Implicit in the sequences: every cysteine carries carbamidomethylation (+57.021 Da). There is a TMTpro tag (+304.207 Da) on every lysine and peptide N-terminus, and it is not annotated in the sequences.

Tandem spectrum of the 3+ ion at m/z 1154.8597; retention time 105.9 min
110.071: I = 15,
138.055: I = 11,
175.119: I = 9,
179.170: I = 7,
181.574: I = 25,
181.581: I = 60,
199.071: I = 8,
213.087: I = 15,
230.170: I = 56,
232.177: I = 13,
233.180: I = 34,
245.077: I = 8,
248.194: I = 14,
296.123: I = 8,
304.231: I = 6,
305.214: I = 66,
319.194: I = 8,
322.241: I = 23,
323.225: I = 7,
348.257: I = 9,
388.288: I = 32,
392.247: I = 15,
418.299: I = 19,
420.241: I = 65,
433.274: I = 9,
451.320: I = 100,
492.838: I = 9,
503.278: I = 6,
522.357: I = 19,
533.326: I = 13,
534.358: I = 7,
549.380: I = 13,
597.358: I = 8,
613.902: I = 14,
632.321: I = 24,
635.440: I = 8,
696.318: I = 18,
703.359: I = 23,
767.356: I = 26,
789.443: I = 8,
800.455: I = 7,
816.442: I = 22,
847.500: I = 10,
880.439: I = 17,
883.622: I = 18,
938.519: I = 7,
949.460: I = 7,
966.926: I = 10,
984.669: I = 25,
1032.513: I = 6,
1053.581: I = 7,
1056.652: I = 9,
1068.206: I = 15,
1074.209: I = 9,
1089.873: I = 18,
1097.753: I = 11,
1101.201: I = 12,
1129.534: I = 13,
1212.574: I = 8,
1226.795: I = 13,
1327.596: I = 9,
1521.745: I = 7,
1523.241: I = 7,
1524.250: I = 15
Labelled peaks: 451.320 y1, 305.214 cleaved tag, 420.241 b1, 767.356 b4, 984.669 y3, 632.321 b3-CH4SO, 703.359 b4-CH4SO, 816.442 b5-CH4SO, 696.318 b3, 883.622 y2, 880.439 b5, 392.247 a1, 613.902 y5++, 1226.795 y5, 549.380 y4++, 1097.753 y4, 492.838 y3++, 938.519 y10++, 949.460 b6-H3PO4, 800.455 y8++, 503.278 b2-CH4SO
Top hit: DM[Oxidation]EAIS[Phospho]EDT[Phospho]DFEEEDEITKK
Probability: 99%
Modified residues: oxidation on M2, phosphorylation on S6 and phosphorylation on T9; Molecular formula: C122[13C]21H229N25[15N]6O60P2S; Precursor error: +0.8 ppm; Intensity explained: 45%; Bond coverage: 11 of 19; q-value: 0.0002; Source protein: AT-rich interactive domain-containing protein 4B (Arid4b, A2CG63); Residues: 785-804; Species: Mus musculus; Observed mass: 3461.557 Da; Residues the ladder does not order: M2-E3, S6-D10, F11-E12, E13-D15

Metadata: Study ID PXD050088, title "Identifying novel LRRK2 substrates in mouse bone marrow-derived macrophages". The sample analysed here came from Mus musculus. Sample conditions: material: bone marrow-derived macrophages. Protein cleavage by trypsin. Spectra were recorded on Orbitrap Eclipse using HCD fragmentation.